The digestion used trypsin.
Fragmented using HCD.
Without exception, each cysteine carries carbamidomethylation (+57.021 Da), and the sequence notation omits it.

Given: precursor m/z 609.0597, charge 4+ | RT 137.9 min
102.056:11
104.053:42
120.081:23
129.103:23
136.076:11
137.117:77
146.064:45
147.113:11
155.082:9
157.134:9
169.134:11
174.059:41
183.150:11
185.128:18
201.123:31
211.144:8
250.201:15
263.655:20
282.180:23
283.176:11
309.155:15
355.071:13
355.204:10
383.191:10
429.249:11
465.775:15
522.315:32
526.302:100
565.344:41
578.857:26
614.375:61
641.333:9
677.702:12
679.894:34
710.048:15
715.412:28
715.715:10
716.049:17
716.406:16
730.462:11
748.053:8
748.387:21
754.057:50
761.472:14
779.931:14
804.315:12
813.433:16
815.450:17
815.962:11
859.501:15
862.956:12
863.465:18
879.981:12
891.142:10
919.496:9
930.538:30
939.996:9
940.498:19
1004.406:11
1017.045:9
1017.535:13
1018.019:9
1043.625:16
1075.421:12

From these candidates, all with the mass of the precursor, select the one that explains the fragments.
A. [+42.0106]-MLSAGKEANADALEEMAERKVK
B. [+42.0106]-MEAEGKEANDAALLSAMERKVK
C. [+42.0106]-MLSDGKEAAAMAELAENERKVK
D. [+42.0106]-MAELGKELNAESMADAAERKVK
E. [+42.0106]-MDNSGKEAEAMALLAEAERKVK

Choice E, [+42.0106]-MDNSGKEAEAMALLAEAERKVK. Matched b and y ions: 4 for A, 4 for B, 3 for C, 4 for D and 21 for E.

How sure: 99%
Fragment matches:
147.11	y1
730.46	y6
859.50	y7
930.54	y8
465.78	y8++
1043.63	y9
522.32	y9++
578.86	y10++
614.38	y11++
679.89	y12++
715.41	y13++
779.93	y14++
815.45	y15++
879.98	y16++
677.70	y19+++
715.72	y20+++
754.06	y21+++
174.06	b1
804.32	b7
1004.41	b9
1075.42	b10
129.10	y1-H2O
146.06	a1
157.13	internal AL-CO
185.13	internal AL
102.06	immonium E
104.05	immonium M
716.05	y20+++ iso1